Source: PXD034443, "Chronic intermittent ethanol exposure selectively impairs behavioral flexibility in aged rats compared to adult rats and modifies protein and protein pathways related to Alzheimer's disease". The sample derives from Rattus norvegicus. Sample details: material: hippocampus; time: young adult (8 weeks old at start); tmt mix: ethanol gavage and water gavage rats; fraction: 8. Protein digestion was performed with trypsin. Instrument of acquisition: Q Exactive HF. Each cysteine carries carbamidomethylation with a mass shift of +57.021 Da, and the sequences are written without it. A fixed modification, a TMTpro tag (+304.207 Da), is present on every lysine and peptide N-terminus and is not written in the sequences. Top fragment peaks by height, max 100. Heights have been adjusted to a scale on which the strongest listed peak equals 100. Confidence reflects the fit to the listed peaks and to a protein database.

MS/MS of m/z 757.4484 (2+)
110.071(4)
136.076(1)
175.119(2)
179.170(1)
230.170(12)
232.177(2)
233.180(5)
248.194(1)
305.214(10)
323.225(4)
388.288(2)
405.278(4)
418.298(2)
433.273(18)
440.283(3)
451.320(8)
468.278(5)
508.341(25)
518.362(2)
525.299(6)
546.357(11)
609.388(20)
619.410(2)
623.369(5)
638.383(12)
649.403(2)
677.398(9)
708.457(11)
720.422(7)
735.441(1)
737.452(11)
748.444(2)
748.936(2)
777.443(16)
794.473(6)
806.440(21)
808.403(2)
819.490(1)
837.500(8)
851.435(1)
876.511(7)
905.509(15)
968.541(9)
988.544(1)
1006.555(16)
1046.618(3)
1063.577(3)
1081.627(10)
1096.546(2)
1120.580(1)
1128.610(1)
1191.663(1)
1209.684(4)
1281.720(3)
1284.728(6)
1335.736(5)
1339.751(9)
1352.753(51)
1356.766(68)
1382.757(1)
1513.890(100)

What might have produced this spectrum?
QLMEVTGK, almost certain, 99%

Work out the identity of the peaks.
intact tag (305.214), a1 (405.278), b1 (433.273), y1 (451.320), y2 (508.341), a2 (518.362), b2 (546.357), y3 (609.388), a3 (649.403), b3 (677.398), y4 (708.457), parent-H2O^2+ (748.444), parent-NH3^2+ (748.936), b4 (806.440), y5-H2O (819.490), y5 (837.500), b5 (905.509), y6 (968.541), b6-H2O (988.544), b6 (1006.555), b7 (1063.577), y7 (1081.627), parent (1513.890)

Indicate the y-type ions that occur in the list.
y1, y2, y3, y4, y5, y6 and y7.